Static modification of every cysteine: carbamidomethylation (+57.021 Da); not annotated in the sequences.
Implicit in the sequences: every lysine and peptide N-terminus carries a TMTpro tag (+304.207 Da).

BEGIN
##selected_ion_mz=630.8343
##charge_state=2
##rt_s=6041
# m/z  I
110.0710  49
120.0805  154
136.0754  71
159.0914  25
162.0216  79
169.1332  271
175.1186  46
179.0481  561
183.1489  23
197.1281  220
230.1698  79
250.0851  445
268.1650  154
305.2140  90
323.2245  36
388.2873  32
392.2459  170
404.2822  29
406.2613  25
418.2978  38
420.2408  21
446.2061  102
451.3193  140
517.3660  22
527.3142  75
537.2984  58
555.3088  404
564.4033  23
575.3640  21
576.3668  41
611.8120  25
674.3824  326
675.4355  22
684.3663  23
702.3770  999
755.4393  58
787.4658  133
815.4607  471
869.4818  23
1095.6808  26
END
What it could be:
1. SYFIPVAC	0.99
Formula: C53[13C]7H90N10[15N]2O15S
Precursor mass error: -0.3 ppm
Share of listed intensity explained: 84%
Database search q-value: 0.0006
Protein: Equilibrative nucleoside transporter 1 (Slc29a1, Q9JIM1)
Observed mass: 1259.654 Da
Peptide ends: one end was not made by the enzyme
Peak identities:
- 120.08: imm. F
- 136.08: imm. Y
- 169.13: internal PV-CO
- 179.05: y1
- 197.13: internal PV
- 250.09: y2
- 268.17: internal PVA
- 305.21: tag ion
- 392.25: b1
- 446.21: y4
- 527.31: a2
- 537.30: b2-H2O
- 555.31: b2
- 674.38: a3
- 684.37: b3-H2O
- 702.38: b3
- 787.47: a4
- 815.46: b4

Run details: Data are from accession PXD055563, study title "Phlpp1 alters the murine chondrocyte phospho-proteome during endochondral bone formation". The biological material was derived from Mus musculus. The sample: material: chondrocytes; extract: total protein (unenriched); fraction: 12. Digestion was done with trypsin. The experiment used Orbitrap Fusion Lumos as its mass spectrometer.